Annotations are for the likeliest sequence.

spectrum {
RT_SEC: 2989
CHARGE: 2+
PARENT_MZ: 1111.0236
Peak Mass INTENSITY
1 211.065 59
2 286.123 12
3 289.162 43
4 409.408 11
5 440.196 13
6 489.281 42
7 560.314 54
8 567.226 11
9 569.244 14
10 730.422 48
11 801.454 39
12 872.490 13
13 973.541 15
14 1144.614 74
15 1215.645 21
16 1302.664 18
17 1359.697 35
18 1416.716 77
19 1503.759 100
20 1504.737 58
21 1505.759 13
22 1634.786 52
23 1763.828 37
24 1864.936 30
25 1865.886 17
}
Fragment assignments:
289.162,y3
489.281,y5
560.314,y6
730.422,y8
801.454,y9
872.490,y10
973.541,y11
1144.614,y13
1215.645,y14
1302.664,y15
1359.697,y16
1416.716,y17
1503.759,y18
1634.786,y19
1763.828,y20
286.123,b3
440.196,b5-H2O
569.244,b6-H2O
Best hit: MGPATEMSGGSAGNTAAGIASLGGR [very high]
PTMs: none
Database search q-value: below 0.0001
Protein match: Carbohydrate kinase, PfkB family (BruAb1_0165, Q57FK7)
Protein positions: 50-74
Protein's organism: Brucella abortus

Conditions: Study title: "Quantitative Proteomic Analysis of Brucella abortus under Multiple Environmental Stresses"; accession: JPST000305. Species of origin: Brucella abortus. Experimental condition: strain: 104-M; material: cells. Enzyme used for proteolysis: trypsin. The spectra were recorded on Q Exactive.